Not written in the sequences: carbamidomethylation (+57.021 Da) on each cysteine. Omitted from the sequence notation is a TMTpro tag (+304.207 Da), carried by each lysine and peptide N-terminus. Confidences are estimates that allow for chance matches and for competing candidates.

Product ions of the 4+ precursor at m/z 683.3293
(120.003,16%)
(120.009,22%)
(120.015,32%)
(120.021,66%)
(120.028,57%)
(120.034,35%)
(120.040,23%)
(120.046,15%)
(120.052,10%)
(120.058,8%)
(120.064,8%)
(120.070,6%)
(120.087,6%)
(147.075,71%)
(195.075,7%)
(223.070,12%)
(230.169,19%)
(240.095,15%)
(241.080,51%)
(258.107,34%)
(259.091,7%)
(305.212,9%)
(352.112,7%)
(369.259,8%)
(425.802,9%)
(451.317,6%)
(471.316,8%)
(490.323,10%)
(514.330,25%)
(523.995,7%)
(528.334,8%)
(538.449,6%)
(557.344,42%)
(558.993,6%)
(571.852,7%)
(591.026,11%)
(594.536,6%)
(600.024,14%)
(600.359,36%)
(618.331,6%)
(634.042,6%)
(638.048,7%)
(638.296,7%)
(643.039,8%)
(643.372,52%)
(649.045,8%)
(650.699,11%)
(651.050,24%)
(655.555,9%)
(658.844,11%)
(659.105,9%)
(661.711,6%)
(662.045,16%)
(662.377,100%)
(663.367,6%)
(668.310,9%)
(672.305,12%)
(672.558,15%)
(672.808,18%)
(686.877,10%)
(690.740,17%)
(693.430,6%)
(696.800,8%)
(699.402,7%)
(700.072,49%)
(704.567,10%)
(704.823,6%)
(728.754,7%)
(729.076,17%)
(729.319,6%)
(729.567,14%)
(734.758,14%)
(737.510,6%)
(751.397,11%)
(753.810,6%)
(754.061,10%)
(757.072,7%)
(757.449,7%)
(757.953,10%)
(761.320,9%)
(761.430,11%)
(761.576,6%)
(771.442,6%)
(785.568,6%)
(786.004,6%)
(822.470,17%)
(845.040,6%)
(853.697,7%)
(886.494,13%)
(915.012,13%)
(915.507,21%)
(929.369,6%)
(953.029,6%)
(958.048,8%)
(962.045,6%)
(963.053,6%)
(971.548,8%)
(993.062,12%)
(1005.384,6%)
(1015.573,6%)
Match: IEDVGS(ph)DEEDDSGKDK
Probability correct: 0.90
PTMs: phosphorylation on S6
Formula: C92[13C]21H184N21[15N]6O47P
Monoisotopic mass: 2729.3102 Da
Bonds covered: 7 of 15
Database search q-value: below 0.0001
Neutral mass: 2729.288 Da
Assignments:
| m/z | ion |
|---|---|
| 761.430 | b4 |
| 751.397 | y8++ |
| 686.877 | y7++ |
| 305.212 | cleaved tag |
| 528.334 | y4++ |
| 638.296 | y11+++ |
| 571.852 | y5++ |
| 451.317 | y1 |

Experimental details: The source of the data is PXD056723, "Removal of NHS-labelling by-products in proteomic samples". The study covers Homo sapiens and Bos taurus. Experimental condition: strain: Expi293; material: cell line tryptic peptides; treatment: pooled quench conditions; extract: phosphopeptide enriched (Zr IMAC); pooled channels: Tris, hydroxylamine, methylamine quench. Peptides were generated by digestion with trypsin. Tandem mass spectra were obtained on Orbitrap Ascend by means of HCD fragmentation.